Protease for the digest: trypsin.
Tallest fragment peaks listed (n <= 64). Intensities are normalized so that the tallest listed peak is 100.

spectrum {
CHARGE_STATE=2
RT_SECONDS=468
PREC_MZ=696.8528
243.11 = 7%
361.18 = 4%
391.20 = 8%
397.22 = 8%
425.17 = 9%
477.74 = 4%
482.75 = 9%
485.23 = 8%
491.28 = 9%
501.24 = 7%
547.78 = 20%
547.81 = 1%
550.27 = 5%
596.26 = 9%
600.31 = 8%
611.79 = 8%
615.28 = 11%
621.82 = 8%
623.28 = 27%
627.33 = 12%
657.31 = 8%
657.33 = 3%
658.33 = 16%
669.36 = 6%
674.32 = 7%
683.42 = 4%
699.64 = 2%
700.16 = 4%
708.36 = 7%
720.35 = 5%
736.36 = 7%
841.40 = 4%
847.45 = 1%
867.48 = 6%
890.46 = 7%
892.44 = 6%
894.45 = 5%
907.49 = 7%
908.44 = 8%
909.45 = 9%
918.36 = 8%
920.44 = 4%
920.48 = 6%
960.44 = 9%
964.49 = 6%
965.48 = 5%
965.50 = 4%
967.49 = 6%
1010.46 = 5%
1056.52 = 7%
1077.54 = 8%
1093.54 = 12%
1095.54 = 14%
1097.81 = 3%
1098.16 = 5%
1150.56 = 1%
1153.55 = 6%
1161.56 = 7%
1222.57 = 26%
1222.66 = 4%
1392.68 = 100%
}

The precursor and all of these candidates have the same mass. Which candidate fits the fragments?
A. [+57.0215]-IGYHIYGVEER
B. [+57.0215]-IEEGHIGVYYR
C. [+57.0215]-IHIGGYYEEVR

It's B: [+57.0215]-IEEGHIGVYYR.

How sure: 85%
Peak identities: {"y8^2+": 482.75, "y3": 501.24, "y4": 600.31, "y10^2+": 611.79, "b5": 623.28, "y5": 657.33, "b6": 736.36, "y7-17": 890.46, "b8": 892.44, "y7": 907.49, "y8": 964.49, "y9": 1093.54, "y10": 1222.57, "p": 1392.68}